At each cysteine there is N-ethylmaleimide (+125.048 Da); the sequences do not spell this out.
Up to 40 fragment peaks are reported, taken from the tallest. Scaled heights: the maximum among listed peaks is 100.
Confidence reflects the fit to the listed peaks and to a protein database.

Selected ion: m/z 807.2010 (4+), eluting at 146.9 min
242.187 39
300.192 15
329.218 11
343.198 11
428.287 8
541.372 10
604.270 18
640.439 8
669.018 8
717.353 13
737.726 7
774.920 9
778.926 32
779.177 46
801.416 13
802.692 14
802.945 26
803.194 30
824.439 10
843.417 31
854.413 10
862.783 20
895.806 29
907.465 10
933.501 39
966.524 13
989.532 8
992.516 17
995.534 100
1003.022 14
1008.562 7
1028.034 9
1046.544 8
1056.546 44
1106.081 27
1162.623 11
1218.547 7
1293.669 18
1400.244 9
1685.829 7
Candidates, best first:
1. IKSVLVDFLVGAGIKPVSIASYNHLGNNDGK 0.99
PTMs: none
Explained intensity: 89%
From protein: Inositol-3-phosphate synthase (Inos, O97477)
Neutral mass: 3224.775 Da
Order not shown by the fragments: G13-I14, P16-A20, S21-N23, G26-K31
Marked peaks: y6 604.27 | y7 717.35 | y8 854.41 | y11 1218.55 | y16 1685.83 | y16^2+ 843.42 | y17^2+ 907.47 | y19^2+ 992.52 | y20^2+ 1028.03 | y21^2+ 1056.55 | y22^2+ 1106.08 | y22^3+ 737.73 | y23^2+ 1162.62 | y24^3+ 824.44 | y25^2+ 1293.67 | y25^3+ 862.78 | y26^3+ 895.81 | y27^3+ 933.50 | y28^3+ 966.52 | y29^3+ 995.53 | y30^4+ 778.93 | b2 242.19 | b3 329.22 | b4 428.29 | b5 541.37 | b6 640.44 | p-18^4+ 802.69 | p-17^4+ 802.95 | int(SVL) 300.19 | y30^4+ isotope 779.18 | p-17^4+ isotope 803.19

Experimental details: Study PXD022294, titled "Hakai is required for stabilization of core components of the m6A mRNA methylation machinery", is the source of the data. Source organism: Drosophila melanogaster. The sample: strain: S2R+; material: cells; silac mix: Hakai knockdown (heavy) vs lacZ control knockdown (light), forward. Digestion protease: trypsin. MS/MS on Q Exactive Plus, fragmentation by HCD.